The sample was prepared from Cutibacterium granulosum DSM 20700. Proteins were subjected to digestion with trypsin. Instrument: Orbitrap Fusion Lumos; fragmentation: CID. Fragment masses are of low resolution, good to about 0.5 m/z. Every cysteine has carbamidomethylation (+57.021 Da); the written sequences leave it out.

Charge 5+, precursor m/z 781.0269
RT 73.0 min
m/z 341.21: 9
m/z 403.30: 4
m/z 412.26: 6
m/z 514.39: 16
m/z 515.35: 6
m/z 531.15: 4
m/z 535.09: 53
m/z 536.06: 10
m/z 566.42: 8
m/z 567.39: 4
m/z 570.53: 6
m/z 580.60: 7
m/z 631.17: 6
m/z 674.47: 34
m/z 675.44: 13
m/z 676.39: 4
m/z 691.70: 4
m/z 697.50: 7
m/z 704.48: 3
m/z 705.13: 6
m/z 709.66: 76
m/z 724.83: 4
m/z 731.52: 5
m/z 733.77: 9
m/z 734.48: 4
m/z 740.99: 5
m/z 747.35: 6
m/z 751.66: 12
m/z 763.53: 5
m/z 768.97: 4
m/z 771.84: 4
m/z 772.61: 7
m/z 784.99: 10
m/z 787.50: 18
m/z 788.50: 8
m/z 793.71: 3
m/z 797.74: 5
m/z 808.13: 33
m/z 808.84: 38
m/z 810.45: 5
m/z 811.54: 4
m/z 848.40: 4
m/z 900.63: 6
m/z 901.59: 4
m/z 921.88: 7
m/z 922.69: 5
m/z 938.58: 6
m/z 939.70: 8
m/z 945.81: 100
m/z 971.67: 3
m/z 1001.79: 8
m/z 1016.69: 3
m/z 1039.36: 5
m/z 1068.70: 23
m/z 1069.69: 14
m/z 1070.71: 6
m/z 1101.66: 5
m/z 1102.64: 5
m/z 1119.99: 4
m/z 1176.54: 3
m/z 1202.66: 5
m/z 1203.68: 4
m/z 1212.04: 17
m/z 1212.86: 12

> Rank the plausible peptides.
{"KLDPDGHVVVVTFWPHPLTVLAPDQAPALLCPLER": 0.99}

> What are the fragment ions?
514.39 = y4 | 515.35 = y4 isotope | 535.09 = y9^2+ | 674.47 = y5 | 675.44 = y5 isotope | 763.53 = b7 | 787.50 = y6 | 788.50 = y6 isotope | 808.13 = b22^3+ | 900.63 = y7 | 901.59 = y7 isotope | 971.67 = y8 | 1068.70 = y9 | 1069.69 = y9 isotope | 1212.04 = b22^2+

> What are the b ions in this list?
b7 and b22.